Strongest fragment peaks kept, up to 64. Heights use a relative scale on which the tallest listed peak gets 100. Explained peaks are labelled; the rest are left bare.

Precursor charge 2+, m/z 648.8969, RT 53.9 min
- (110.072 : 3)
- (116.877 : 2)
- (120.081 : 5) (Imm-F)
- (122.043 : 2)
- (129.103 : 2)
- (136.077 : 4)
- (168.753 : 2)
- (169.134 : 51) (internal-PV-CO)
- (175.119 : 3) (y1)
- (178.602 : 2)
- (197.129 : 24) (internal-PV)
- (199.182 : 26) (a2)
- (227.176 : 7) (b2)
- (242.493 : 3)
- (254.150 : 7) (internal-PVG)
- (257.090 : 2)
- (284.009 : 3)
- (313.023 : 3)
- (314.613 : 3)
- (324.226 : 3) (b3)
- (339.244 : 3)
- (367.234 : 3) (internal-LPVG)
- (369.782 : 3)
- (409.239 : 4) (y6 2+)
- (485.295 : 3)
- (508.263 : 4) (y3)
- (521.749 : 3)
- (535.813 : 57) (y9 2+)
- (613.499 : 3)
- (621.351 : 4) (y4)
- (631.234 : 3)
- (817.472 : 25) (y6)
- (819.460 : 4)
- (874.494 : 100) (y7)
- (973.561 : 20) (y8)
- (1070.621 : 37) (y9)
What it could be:
  LLPVGPVLWFR (0.99)
Modifications: none | Molecular formula: C66H101N15O12 | Mass error: +3.0 ppm | Share of listed intensity explained: 88% | Protein's organism: Homo sapiens | Order not shown by the fragments: P6-V7, W9-F10

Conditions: The biological source of the sample is Homo sapiens. Fragmented using HCD.